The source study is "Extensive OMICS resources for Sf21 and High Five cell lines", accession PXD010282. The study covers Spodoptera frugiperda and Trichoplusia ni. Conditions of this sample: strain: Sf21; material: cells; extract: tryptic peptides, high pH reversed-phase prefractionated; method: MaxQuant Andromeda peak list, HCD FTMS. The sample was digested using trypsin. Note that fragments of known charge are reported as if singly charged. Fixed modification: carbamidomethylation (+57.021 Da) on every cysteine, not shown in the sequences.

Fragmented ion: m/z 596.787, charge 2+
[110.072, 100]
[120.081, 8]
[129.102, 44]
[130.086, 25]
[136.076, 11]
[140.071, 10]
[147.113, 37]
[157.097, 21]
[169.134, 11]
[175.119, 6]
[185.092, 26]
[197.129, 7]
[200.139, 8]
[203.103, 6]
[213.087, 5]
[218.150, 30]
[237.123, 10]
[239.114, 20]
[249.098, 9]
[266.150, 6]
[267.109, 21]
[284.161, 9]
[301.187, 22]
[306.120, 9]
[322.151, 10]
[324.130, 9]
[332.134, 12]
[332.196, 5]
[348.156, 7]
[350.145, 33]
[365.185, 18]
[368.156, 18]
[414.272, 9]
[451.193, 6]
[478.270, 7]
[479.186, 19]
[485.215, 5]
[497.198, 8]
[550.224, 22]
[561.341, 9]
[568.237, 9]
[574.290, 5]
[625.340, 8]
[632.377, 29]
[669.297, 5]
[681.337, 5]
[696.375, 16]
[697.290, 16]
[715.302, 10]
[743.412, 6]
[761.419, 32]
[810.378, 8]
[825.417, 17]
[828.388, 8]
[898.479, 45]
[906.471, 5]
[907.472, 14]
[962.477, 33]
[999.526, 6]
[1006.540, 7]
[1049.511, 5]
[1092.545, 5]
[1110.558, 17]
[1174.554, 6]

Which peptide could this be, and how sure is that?
ETHEAFLM(ox)AK [0.99]

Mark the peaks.
110.072	immonium H
120.081	immonium F
129.102	y1-H2O
130.086	y1-NH3
147.113	y1
200.139	y2-H2O
203.103	a2
213.087	b2-H2O
218.150	y2
239.114	int. TH
249.098	int. HE-H2O
267.109	int. HE
301.187	y3-CH4SO
332.196	int. AFL
348.156	y3-NH3
350.145	b3-H2O
365.185	y3
368.156	b3
414.272	y4-CH4SO
478.270	y4
479.186	b4-H2O
485.215	int. HEAF
497.198	b4
550.224	b5-H2O
561.341	y5-CH4SO
568.237	b5
625.340	y5
632.377	y6-CH4SO
696.375	y6
697.290	b6-H2O
715.302	b6
761.419	y7-CH4SO
810.378	b7-H2O
825.417	y7
828.388	b7
898.479	y8-CH4SO
962.477	y8
999.526	y9-CH4SO